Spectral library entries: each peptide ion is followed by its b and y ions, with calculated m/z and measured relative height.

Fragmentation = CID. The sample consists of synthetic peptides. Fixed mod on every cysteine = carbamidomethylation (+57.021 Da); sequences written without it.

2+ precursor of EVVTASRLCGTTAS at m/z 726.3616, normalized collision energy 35
1. 229.118: 38 b2
2. 278.135: 45 y3
3. 328.187: 37 b3
4. 372.206: 4 b7++
5. 379.182: 41 y4
6. 429.234: 40 b4
7. 433.213: 19 y8++
8. 436.204: 178 y5
9. 500.271: 45 b5
10. 508.763: 24 b9++
11. 512.248: 27 y10++
12. 537.274: 60 b10++
13. 562.772: 80 y11++
14. 587.304: 65 b6
15. 596.234: 999 y6
16. 612.306: 294 y12++
17. 638.322: 187 b12++
18. 673.840: 699 b13++
19. 709.319: 567 y7
20. 743.405: 219 b7
21. 856.489: 355 b8
22. 865.420: 95 y8
23. 952.452: 243 y9
24. 1016.519: 603 b9
25. 1023.489: 130 y10
26. 1073.541: 54 b10
27. 1124.536: 161 y11
28. 1174.589: 212 b11
29. 1223.605: 65 y12
30. 1275.636: 35 b12
31. 1322.673: 18 y13
32. 1346.673: 2 b13

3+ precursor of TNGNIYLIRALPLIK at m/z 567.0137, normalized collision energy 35
1. 187.144: 2 y3++
2. 216.098: 58 b2
3. 260.197: 8 y2
4. 273.119: 7 b3
5. 292.213: 1 y5++
6. 327.731: 2 y6++
7. 373.281: 3 y3
8. 387.162: 8 b4
9. 405.782: 56 y7++
10. 462.324: 53 y8++
11. 470.334: 30 y4
12. 500.246: 26 b5
13. 518.866: 136 y9++
14. 523.293: 18 b9++
15. 558.812: 25 b10++
16. 583.418: 8 y5
17. 600.397: 583 y10++
18. 615.354: 8 b11++
19. 654.455: 22 y6
20. 656.939: 244 y11++
21. 663.310: 11 b6
22. 713.961: 193 y12++
23. 720.422: 14 b13++
24. 742.472: 999 y13++
25. 776.394: 12 b7
26. 776.964: 12 b14++
27. 799.493: 77 y14++
28. 810.556: 4 y7
29. 923.640: 2 y8
30. 1036.724: 1 y9
31. 1116.616: 1 b10
32. 1229.700: 1 b11

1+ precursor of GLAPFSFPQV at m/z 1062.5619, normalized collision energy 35
1. 339.203: 1 b4
2. 343.198: 254 y3
3. 486.271: 20 b5
4. 490.266: 126 y4
5. 573.303: 34 b6
6. 577.298: 51 y5
7. 720.372: 948 b7
8. 724.366: 8 y6
9. 817.424: 31 b8
10. 821.419: 999 y7
11. 892.456: 238 y8
12. 945.483: 115 b9
13. 1005.540: 1 y9

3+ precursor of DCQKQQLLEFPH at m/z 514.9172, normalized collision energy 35
1. 156.077: 58 y1
2. 200.603: 3 y3++
3. 253.130: 138 y2
4. 265.124: 4 y4++
5. 266.613: 4 b4++
6. 276.065: 144 b2
7. 330.642: 34 b5++
8. 400.198: 188 y3
9. 404.123: 62 b3
10. 506.267: 193 y8++
11. 507.755: 1 b8++
12. 529.241: 524 y4
13. 532.218: 52 b4
14. 570.314: 121 y9++
15. 572.277: 87 b9++
16. 634.343: 371 y10++
17. 642.325: 999 y5
18. 645.811: 37 b10++
19. 660.277: 88 b5
20. 694.337: 58 b11++
21. 714.359: 14 y11++
22. 755.409: 204 y6
23. 788.336: 151 b6
24. 883.467: 30 y7
25. 901.420: 89 b7
26. 1011.526: 4 y8
27. 1014.504: 7 b8
28. 1143.546: 1 b9
29. 1290.615: 1 b10
30. 1387.667: 1 b11

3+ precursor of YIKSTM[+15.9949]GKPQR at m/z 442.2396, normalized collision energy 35
1. 175.119: 16 y1
2. 277.155: 105 b2
3. 293.177: 25 y5++
4. 297.168: 7 b5++
5. 303.178: 13 y2
6. 366.695: 18 y6++
7. 370.686: 11 b6++
8. 400.230: 218 y3
9. 405.250: 25 b3
10. 417.219: 33 y7++
11. 460.735: 198 y8++
12. 463.244: 50 b8++
13. 492.282: 12 b4
14. 524.782: 999 y9++
15. 528.325: 93 y4
16. 575.800: 9 b10++
17. 581.324: 75 y10++
18. 585.347: 32 y5
19. 593.329: 4 b5
20. 740.365: 6 b6
21. 797.386: 2 b7

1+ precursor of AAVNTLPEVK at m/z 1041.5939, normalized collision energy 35
1. 356.193: 9 b4
2. 375.224: 8 y3
3. 457.241: 25 b5
4. 472.277: 999 y4
5. 570.325: 106 b6
6. 585.361: 94 y5
7. 667.377: 8 b7
8. 686.408: 103 y6
9. 796.420: 42 b8
10. 800.451: 120 y7
11. 895.488: 74 b9
12. 899.520: 91 y8
13. 970.557: 14 y9

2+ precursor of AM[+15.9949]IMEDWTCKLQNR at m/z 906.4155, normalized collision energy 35
1. 289.162: 55 y2
2. 332.164: 118 b3
3. 417.220: 254 y3
4. 460.243: 8 y7++
5. 463.204: 70 b4
6. 530.305: 381 y4
7. 553.282: 65 y8++
8. 592.247: 52 b5
9. 610.796: 74 y9++
10. 641.767: 21 b10++
11. 658.399: 164 y5
12. 675.317: 83 y10++
13. 698.309: 8 b11++
14. 707.274: 172 b6
15. 740.837: 324 y11++
16. 762.338: 36 b12++
17. 797.379: 430 y12++
18. 818.430: 407 y6
19. 819.360: 144 b13++
20. 893.353: 62 b7
21. 919.478: 437 y7
22. 994.401: 51 b8
23. 1105.557: 999 y8
24. 1154.432: 21 b9
25. 1220.584: 460 y9
26. 1282.526: 53 b10
27. 1349.627: 310 y10
28. 1395.611: 141 b11
29. 1480.667: 170 y11
30. 1523.669: 74 b12
31. 1593.751: 52 y12
32. 1637.712: 74 b13

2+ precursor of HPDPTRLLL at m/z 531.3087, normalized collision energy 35
1. 224.103: 3 b4++
2. 235.119: 436 b2
3. 245.186: 75 y2
4. 257.689: 12 y4++
5. 308.213: 5 y5++
6. 350.146: 190 b3
7. 352.677: 24 b6++
8. 356.739: 259 y6++
9. 358.270: 17 y3
10. 409.219: 75 b7++
11. 414.253: 14 y7++
12. 447.199: 16 b4
13. 462.779: 999 y8++
14. 465.761: 570 b8++
15. 514.371: 293 y4
16. 548.246: 27 b5
17. 615.419: 13 y5
18. 704.347: 11 b6
19. 712.472: 804 y6
20. 817.432: 88 b7
21. 827.499: 436 y7
22. 924.551: 298 y8
23. 930.516: 45 b8

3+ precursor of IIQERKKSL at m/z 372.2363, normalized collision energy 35
1. 132.102: 2 y1
2. 174.118: 1 y3++
3. 219.134: 8 y2
4. 227.175: 67 b2
5. 238.166: 1 y4++
6. 316.216: 48 y5++
7. 320.692: 1 b5++
8. 347.229: 7 y3
9. 355.234: 16 b3
10. 380.737: 25 y6++
11. 444.767: 688 y7++
12. 448.787: 32 b7++
13. 475.324: 3 y4
14. 484.277: 17 b4
15. 492.303: 70 b8++
16. 501.309: 999 y8++
17. 631.425: 5 y5
18. 640.378: 1 b5
19. 760.468: 2 y6
20. 768.473: 2 b6
21. 888.526: 1 y7

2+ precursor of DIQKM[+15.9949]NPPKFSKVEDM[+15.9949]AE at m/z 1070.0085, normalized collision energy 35
1. 357.177: 38 b3
2. 366.133: 35 y3
3. 481.160: 25 y4
4. 485.272: 38 b4
5. 536.237: 3 y9++
6. 600.284: 4 y10++
7. 608.313: 7 b10++
8. 610.202: 27 y5
9. 632.307: 56 b5
10. 651.829: 7 b11++
11. 697.337: 14 y12++
12. 709.271: 51 y6
13. 715.877: 17 b12++
14. 746.350: 222 b6
15. 754.359: 17 y13++
16. 765.411: 64 b13++
17. 827.876: 38 y14++
18. 829.932: 324 b14++
19. 837.366: 53 y7
20. 843.403: 55 b7
21. 887.446: 999 b15++
22. 891.924: 59 y15++
23. 924.398: 207 y8
24. 940.456: 16 b8
25. 955.953: 128 y16++
26. 996.482: 385 b17++
27. 1068.551: 1 b9
28. 1071.466: 11 y9
29. 1199.561: 55 y10
30. 1215.619: 44 b10
31. 1296.614: 115 y11
32. 1302.651: 47 b11
33. 1393.667: 515 y12
34. 1430.746: 85 b12
35. 1507.710: 102 y13
36. 1529.814: 76 b13
37. 1654.745: 44 y14
38. 1658.857: 39 b14
39. 1773.884: 68 b15
40. 1782.840: 11 y15

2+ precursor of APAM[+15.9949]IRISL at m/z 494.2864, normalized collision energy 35
1. 169.097: 53 b2
2. 219.134: 62 y2
3. 240.134: 30 b3
4. 301.205: 2 y5++
5. 328.681: 23 b6++
6. 332.218: 21 y3
7. 374.723: 13 y6++
8. 385.223: 36 b7++
9. 387.170: 79 b4
10. 410.241: 76 y7++
11. 428.739: 360 b8++
12. 458.768: 999 y8++
13. 488.319: 126 y4
14. 500.254: 10 b5
15. 601.403: 167 y5
16. 656.355: 57 b6
17. 748.439: 91 y6
18. 769.439: 74 b7
19. 819.476: 224 y7
20. 856.471: 67 b8
21. 916.528: 17 y8

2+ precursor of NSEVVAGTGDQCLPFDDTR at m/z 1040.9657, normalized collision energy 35
1. 331.125: 20 b3
2. 391.194: 21 y3
3. 430.193: 38 b4
4. 506.221: 29 y4
5. 529.262: 44 b5
6. 576.261: 3 y9++
7. 600.299: 49 b6
8. 653.289: 16 y5
9. 657.320: 13 b7
10. 662.285: 1 y11++
11. 712.809: 3 y12++
12. 741.320: 35 y13++
13. 750.342: 999 y6
14. 758.368: 30 b8
15. 776.838: 9 y14++
16. 815.389: 9 b9
17. 826.373: 27 y15++
18. 863.426: 125 y7
19. 875.907: 23 y16++
20. 930.416: 27 b10
21. 940.428: 24 y17++
22. 983.944: 15 y18++
23. 1023.456: 196 y8
24. 1058.475: 17 b11
25. 1151.515: 72 y9
26. 1218.505: 57 b12
27. 1266.542: 56 y10
28. 1323.563: 215 y11
29. 1331.590: 351 b13
30. 1424.611: 83 y12
31. 1428.642: 5 b14
32. 1481.633: 303 y13
33. 1552.670: 222 y14
34. 1575.711: 29 b15
35. 1651.738: 90 y15
36. 1690.738: 26 b16
37. 1750.807: 12 y16
38. 1805.765: 24 b17
39. 1879.849: 1 y17
40. 1906.812: 11 b18